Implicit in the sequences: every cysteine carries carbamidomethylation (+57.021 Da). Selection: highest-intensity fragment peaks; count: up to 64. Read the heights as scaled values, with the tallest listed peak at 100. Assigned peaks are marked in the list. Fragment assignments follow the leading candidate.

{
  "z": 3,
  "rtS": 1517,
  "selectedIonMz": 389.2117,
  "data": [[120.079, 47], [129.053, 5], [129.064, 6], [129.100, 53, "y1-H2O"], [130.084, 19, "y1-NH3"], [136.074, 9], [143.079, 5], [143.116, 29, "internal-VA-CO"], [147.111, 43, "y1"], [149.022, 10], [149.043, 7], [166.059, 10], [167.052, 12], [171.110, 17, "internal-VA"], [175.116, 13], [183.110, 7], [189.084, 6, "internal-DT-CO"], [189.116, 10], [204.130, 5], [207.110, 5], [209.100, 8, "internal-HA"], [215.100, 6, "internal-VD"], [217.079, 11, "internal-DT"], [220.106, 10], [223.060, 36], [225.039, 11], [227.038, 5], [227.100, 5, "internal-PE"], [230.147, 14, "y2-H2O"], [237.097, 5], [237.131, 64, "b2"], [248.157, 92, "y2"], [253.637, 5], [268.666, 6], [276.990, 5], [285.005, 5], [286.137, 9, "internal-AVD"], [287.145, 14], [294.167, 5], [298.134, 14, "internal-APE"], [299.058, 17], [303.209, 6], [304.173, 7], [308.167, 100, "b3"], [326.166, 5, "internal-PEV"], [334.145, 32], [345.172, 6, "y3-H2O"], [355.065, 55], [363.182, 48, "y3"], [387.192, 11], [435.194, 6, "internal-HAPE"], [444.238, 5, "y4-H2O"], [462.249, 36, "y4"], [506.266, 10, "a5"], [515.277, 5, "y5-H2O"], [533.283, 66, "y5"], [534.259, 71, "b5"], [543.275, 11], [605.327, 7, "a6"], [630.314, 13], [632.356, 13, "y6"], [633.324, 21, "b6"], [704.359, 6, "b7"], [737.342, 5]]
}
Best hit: VHAPEVAVDTK
Confidence: almost certain, 99%
Could also be: none found
PTMs: none
Elemental formula: C51H84N14O17
Calculated mass: 1164.6139 Da
Error: -0.5 ppm
Backbone bonds with an ion: 8 of 10
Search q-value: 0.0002
Measured neutral mass: 1164.613 Da
Order not fixed by the main ion series: V1-H2, P4-E5

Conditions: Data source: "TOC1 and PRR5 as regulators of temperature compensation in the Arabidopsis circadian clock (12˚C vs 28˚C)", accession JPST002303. The material is from Arabidopsis thaliana. The study asks how the Arabidopsis circadian clock keeps a period near 24 h across ambient temperatures, focusing on the clock proteins TOC1 and PRR5 and their temperature-dependent degradation by the E3 ligase LKP2. These proteomics runs compare plants at 12 °C and 28 °C. Protease: trypsin. Which instrument and fragmentation? Orbitrap Exploris 480 and HCD.